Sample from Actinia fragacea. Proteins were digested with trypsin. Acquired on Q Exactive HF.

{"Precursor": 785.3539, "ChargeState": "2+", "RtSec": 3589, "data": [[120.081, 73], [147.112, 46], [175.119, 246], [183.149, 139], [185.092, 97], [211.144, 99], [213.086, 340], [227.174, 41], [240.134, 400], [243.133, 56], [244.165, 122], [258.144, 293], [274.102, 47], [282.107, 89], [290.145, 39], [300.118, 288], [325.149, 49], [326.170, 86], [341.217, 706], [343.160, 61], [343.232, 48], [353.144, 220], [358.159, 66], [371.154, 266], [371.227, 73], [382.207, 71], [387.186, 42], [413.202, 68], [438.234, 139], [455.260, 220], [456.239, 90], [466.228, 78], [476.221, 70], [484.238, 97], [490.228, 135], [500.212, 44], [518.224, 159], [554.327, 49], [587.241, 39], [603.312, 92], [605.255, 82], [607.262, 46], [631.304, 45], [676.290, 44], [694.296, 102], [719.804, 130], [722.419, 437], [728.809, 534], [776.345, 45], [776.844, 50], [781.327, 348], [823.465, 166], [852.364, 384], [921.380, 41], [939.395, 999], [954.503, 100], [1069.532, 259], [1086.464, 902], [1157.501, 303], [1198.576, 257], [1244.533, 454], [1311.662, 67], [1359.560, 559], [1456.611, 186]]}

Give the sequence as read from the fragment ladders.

The precursor is at m/z 785.3539, its charge is 2+, and its neutral mass is 1568.693 Da.

Beginning at water plus a proton (19.018), read the y ions from the C-terminus:
y1 175.119: +156.101 = R
y2 290.145: +115.026 = D
y3 476.221: +186.076 = W
y4 607.262: +131.041 = M
y5 694.296: +87.034 = S
y6 781.327: +87.031 = S
y7 852.364: +71.037 = A
y8 939.395: +87.031 = S
y9 1086.464: +147.069 = F
y10 1157.501: +71.037 = A
y11 1244.533: +87.032 = S
y12 1359.560: +115.027 = D
y13 1456.611: +97.051 = P
Remaining mass between the last y ion and MH+: 113.09 = L/I

b ions: N-terminus first, starting mass one proton (1.007):
b2 211.144: +210.137 = a gap that may be L/I + P (this step gives no order)
b3 326.170: +115.026 = D
b4 413.202: +87.032 = S
b5 484.238: +71.036 = A
b6 631.304: +147.066 = F

The matched peptide is IPDSAFSASSMWDR, calculated mass 1568.693 Da. Note that the steps do not separate L from I.

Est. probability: 0.99
Labelled peaks: 939.395 -> y8 | 1086.464 -> y9 | 1359.560 -> y12 | 728.809 -> y13++ | 1244.533 -> y11 | 852.364 -> y7 | 781.327 -> y6 | 213.086 -> int(PD) | 1157.501 -> y10 | 300.118 -> int(PDS) | 371.154 -> int(PDSA) | 175.119 -> y1 | 1456.611 -> y13 | 518.224 -> int(PDSAF) | 183.149 -> a2 | 719.804 -> y13-H2O++ | 694.296 -> y5 | 211.144 -> b2 | 185.092 -> int(PD-CO) | 484.238 -> b5 | 603.312 -> a6 | 282.107 -> int(PDS-H2O) | 326.170 -> b3 | 605.255 -> int(PDSAFS) | 466.228 -> b5-H2O | 120.081 -> imm F | 476.221 -> y3 | 413.202 -> b4 | 776.844 -> parent-NH3++ | 274.102 -> int(DSA) | 607.262 -> y4 | 631.304 -> b6 | 776.345 -> parent-H2O++ | 676.290 -> y5-H2O | 921.380 -> y8-H2O | 290.145 -> y2